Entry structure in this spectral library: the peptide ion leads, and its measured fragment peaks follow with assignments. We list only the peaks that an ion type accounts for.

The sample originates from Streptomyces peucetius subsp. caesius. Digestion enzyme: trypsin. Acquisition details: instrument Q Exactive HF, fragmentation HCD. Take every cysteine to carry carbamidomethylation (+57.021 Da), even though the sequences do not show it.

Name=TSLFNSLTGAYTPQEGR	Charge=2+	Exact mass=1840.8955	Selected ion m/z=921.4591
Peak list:
136.076:72 Y immonium
171.077:75 b2-H2O
175.119:122 y1
189.087:93 b2
202.083:57 int(NS)
226.117:84 int(PQ)
232.141:195 y2
233.165:63 int(LF-CO)
261.162:69 int(LF)
262.119:76 int(FN)
284.161:443 b3-H2O
302.170:145 b3
361.181:52 y3
375.205:61 int(LFN)
416.215:38 int(NSLT)
569.267:130 y5-NH3
586.295:759 y5
650.306:48 b6
687.340:343 y6
745.384:53 b7-H2O
850.405:389 y7
961.440:38 y9-NH3
978.463:931 y9
1079.513:1000 y10
1174.589:63 y11-H2O
1192.600:280 y11
1261.608:50 y12-H2O
1279.634:413 y12
1376.630:73 y13-NH3
1393.680:313 y13
1540.746:62 y14
//
Certainty: 0.99